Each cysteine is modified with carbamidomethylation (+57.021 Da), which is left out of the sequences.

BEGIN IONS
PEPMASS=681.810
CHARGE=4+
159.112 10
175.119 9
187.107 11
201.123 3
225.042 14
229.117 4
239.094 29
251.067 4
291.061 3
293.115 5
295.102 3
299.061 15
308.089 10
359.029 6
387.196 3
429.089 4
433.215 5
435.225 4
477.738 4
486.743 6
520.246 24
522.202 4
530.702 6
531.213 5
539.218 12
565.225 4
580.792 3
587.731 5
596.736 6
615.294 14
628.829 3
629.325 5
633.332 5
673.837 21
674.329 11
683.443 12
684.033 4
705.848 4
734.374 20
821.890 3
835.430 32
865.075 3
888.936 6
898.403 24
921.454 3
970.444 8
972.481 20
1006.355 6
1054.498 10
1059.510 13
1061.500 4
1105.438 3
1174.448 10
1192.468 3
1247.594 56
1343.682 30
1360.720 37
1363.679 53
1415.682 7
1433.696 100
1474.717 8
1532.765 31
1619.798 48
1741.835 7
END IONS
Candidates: no peptide assigned
Neutral mass: 2723.211 Da

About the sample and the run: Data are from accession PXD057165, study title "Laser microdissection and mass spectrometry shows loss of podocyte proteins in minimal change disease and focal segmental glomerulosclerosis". The sample comes from Homo sapiens. Sample conditions: material: kidney glomeruli (laser-microdissected, FFPE biopsy); clinical group: primary focal segmental glomerulosclerosis. The peptides result from digestion with trypsin. Tandem mass spectra were obtained on Q Exactive.